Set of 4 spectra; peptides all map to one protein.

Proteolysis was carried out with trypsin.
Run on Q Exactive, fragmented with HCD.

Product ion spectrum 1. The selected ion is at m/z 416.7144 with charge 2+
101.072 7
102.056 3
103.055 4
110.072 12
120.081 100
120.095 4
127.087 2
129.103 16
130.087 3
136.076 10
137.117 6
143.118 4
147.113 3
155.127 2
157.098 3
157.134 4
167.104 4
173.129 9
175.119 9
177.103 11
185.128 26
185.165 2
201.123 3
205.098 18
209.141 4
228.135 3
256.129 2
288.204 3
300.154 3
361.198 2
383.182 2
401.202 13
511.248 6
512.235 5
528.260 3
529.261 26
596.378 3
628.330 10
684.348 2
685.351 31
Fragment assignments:
120.081,imm F
685.351,y6
185.128,y1
529.261,y4
205.098,b2
129.103,int(GV-CO)
401.202,y3
177.103,a2
628.330,y5
101.072,imm Q
511.248,y4-H2O
512.235,y4-NH3
300.154,y2
157.098,int(GV)
228.135,int(VQ)
256.129,y4-H2O(2+)
Interpretation: FGVQTDR(+10.01)
Confidence: 0.99
Not ruled out: nothing close

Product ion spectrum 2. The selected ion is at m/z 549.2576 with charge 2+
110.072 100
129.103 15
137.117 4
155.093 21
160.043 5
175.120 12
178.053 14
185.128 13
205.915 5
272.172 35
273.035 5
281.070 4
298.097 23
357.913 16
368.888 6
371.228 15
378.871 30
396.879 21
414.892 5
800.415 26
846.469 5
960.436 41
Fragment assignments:
110.072,imm H
800.415,y7
298.097,b2
371.228,y3
185.128,y1
Interpretation: HC(+57.02)SQVDSVR(+10.01)
Confidence: 0.99
Not ruled out: nothing close

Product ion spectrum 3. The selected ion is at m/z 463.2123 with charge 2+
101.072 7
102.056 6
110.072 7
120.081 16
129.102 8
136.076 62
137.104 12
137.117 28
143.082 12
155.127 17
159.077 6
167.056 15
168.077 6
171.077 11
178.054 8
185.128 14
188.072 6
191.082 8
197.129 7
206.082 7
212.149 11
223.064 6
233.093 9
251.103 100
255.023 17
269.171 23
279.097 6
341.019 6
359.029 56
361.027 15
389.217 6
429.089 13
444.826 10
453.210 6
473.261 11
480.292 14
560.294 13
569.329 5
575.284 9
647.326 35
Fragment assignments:
251.103,a2
136.076,imm Y
647.326,y7
137.117,y1-H2O
269.171,y3
155.127,y1
120.081,imm F
560.294,y6
212.149,y2
473.261,y5
279.097,b2
Interpretation: DYSSGFGGK(+8.01)
Confidence: 0.99
Not ruled out: nothing close

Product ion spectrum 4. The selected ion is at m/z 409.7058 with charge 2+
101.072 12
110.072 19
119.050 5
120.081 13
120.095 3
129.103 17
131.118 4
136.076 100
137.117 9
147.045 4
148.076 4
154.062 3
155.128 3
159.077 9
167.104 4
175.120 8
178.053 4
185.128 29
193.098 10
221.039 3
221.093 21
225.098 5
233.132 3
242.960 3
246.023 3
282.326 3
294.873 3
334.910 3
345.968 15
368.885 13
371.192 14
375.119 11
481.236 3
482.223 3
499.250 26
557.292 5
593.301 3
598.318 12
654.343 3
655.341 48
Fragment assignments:
136.076,imm Y
655.341,y6
185.128,y1
499.250,y4
221.093,b2
371.192,y3
598.318,y5
101.072,imm Q
193.098,a2
482.223,y4-NH3
481.236,y4-H2O
Interpretation: YGVQADR(+10.01)
Confidence: 0.99
Not ruled out: nothing close

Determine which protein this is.
Src substrate cortactin (CTTN, Q14247, Homo sapiens).

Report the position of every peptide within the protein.
HCSQVDSVR (111-119), DYSSGFGGK (153-161), YGVQADR (162-168), FGVQTDR (236-242).

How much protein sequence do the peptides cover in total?
32 of 550 residues (6%).